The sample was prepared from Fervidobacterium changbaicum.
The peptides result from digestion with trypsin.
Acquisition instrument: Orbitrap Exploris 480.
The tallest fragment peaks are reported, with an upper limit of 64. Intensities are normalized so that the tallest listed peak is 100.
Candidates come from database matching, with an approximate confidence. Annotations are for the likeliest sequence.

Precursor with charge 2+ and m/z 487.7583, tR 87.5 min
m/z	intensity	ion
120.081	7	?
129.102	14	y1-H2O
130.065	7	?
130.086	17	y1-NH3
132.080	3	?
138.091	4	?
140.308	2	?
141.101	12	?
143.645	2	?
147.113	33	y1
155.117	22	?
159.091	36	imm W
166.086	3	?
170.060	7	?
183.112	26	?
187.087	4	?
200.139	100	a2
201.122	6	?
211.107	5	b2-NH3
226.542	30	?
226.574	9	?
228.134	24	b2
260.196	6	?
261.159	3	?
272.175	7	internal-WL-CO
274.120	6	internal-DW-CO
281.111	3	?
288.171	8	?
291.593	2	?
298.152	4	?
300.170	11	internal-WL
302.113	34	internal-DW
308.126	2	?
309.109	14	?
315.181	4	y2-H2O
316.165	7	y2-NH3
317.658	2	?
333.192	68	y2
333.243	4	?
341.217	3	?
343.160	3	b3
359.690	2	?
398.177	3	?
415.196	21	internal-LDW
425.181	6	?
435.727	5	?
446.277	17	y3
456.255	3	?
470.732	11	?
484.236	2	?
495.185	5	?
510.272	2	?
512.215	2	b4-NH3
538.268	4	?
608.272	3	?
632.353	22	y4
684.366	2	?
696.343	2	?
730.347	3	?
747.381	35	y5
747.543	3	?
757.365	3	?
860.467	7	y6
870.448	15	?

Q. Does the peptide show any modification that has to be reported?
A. No reportable modification.

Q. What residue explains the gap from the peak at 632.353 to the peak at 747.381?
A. The distance between the peaks is 115.028, which fits the residue mass of aspartate (D), 115.027.

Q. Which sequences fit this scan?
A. NLDWLWK
Est. probability: 99%

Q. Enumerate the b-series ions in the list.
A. b2 and b3.